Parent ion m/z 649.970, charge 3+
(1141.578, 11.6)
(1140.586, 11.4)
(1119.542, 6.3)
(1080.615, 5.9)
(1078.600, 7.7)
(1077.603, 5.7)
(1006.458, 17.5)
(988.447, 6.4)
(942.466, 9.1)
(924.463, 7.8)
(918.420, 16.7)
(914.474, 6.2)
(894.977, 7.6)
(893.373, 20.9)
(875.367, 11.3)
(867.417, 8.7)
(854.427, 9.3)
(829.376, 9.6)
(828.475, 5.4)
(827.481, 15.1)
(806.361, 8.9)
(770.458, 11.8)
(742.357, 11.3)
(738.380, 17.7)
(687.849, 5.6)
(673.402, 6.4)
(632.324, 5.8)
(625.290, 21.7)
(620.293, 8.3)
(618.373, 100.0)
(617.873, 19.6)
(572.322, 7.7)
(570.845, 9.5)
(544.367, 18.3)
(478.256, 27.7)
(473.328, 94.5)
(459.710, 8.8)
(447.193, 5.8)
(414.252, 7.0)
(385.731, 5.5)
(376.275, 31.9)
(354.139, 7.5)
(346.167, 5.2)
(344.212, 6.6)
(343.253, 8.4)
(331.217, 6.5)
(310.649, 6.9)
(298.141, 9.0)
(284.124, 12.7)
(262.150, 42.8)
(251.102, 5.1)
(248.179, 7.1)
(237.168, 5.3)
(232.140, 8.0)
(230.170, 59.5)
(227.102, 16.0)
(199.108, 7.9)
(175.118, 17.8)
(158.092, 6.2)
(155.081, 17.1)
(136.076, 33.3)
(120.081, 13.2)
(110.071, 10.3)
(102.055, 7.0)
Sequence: (tmt)-TM(ox)PGGNDYEIFTDSR
Reliability: 0.99
Theoretical neutral mass: 1946.8883 Da
Explained intensity: 31%
Bonds covered: 9 of 14
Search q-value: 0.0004
Neutral mass: 1946.888 Da
Residues whose order the peaks leave open: P3-G4, G5-D7, F11-D13
Assignments:
- cleaved tag, 230.170
- y2, 262.150
- Y immonium, 136.076
- b2, 478.256
- y5, 625.290
- y1, 175.118
- y6, 738.380
- b7, 918.420
- F immonium, 120.081
- y7, 867.417
- b2-CH4SO, 414.252
- E immonium, 102.055
- b1, 331.217
- y1-NH3, 158.092
- b4, 632.324

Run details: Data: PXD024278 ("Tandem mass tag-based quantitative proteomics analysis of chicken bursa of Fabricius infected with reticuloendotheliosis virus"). Sample: Gallus gallus. Sample details: strain: specific-pathogen-free chicken; material: bursa of Fabricius; fraction: 5. Protein digestion was performed with trypsin. Fragmentation by HCD; spectra measured on Q Exactive Plus.